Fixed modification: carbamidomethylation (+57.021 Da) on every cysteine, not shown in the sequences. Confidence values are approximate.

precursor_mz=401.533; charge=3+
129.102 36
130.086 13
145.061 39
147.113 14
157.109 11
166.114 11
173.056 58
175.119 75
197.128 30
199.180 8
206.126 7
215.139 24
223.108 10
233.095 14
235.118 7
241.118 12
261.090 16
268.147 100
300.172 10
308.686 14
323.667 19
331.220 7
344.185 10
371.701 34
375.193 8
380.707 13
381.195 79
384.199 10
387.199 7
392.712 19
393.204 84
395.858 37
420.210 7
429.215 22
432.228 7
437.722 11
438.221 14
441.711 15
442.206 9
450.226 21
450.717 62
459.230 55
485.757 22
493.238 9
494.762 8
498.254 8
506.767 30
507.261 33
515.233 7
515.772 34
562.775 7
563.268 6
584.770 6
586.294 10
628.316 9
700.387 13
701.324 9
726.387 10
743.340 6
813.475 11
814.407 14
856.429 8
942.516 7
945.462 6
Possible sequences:
* [Carbamyl]-ELDGERERR (prob. 98%)
Share of listed intensity explained: 54%
Source protein: Tropomyosin alpha-4 chain (TPM4, P67936)
Location: 34-42
Observed mass: 1201.577 Da
Labelled peaks:
129.102 36 unknown
130.086 13 unknown
145.061 39 a1
147.113 14 unknown
157.109 11 y1-H2O
166.114 11 y2^2
173.056 58 b1
175.119 75 y1
197.128 30 unknown
199.180 8 unknown
206.126 7 unknown
215.139 24 unknown
223.108 10 unknown
233.095 14 unknown
235.118 7 unknown
241.118 12 unknown
261.090 16 unknown
268.147 100 y6^3
300.172 10 y4-NH3^2
308.686 14 y4^2
323.667 19 unknown
331.220 7 y2
344.185 10 y8^3
371.701 34 unknown
375.193 8 unknown
380.707 13 unknown
381.195 79 unknown
384.199 10 unknown
387.199 7 unknown
392.712 19 y6-H2O^2
393.204 84 y6-NH3^2
395.858 37 parent-NH3^3
420.210 7 unknown
429.215 22 unknown
432.228 7 unknown
437.722 11 unknown
438.221 14 unknown
441.711 15 unknown
442.206 9 unknown
450.226 21 y7-H2O^2
450.717 62 y7-NH3^2
459.230 55 y7^2
485.757 22 unknown
493.238 9 unknown
494.762 8 unknown
498.254 8 unknown
506.767 30 y8-H2O^2
507.261 33 y8-NH3^2
515.233 7 unknown
515.772 34 y8^2
562.775 7 unknown
563.268 6 unknown
584.770 6 unknown
586.294 10 unknown
628.316 9 unknown
700.387 13 unknown
701.324 9 unknown
726.387 10 unknown
743.340 6 unknown
813.475 11 unknown
814.407 14 unknown
856.429 8 unknown
942.516 7 unknown
945.462 6 unknown

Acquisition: Organism of origin: Homo sapiens. Experimental condition: clinical group: histologically normal; time: fetal; material: ovary; extract: basic reversed-phase peptide fractionation; method: basic reversed-phase fractionation, LTQ Orbitrap Elite; fraction: 01. Enzyme: trypsin. How were the ions fragmented? By HCD.